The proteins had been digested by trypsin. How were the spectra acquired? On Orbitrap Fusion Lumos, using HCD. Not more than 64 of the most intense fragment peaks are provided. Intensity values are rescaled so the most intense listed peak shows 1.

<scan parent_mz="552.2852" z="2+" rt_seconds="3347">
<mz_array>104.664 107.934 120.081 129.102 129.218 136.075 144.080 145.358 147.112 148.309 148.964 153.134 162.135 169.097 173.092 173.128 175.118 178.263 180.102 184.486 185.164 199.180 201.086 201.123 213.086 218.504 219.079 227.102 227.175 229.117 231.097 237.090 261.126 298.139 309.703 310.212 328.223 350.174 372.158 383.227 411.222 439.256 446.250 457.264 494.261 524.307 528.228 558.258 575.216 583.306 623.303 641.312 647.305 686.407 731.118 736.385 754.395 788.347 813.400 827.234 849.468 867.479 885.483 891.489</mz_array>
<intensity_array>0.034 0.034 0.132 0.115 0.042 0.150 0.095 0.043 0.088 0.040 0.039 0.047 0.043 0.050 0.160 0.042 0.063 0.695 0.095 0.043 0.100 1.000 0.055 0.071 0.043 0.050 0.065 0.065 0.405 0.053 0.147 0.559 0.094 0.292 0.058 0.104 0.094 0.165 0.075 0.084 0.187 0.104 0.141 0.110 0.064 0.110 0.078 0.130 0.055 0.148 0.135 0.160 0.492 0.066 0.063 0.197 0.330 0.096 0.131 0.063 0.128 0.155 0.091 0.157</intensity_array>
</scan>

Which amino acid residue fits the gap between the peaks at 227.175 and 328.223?
The gap comes to 101.048. The residue that fits is threonine (T), residue mass 101.048.

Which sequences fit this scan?
LITEPAEIM[+15.9949]A
Certainty: 0.99

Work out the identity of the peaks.
169.097: int. PA | 173.092: y2-64 | 199.180: a2 | 201.086: int. AE | 213.086: int. TE-18 | 219.079: y2-18 | 227.102: int. EP | 227.175: b2 | 231.097: int. TE | 237.090: y2 | 261.126: int. IM[+15.9949] | 298.139: int. EPA | 310.212: b3-18 | 328.223: b3 | 350.174: y3 | 411.222: int. PAEI | 439.256: b4-18 | 457.264: b4 | 558.258: int. PAEIM[+15.9949] | 583.306: y6-64 | 647.305: y6 | 736.385: b7-18 | 754.395: b7 | 813.400: y8-64 | 849.468: b8-18 | 867.479: b8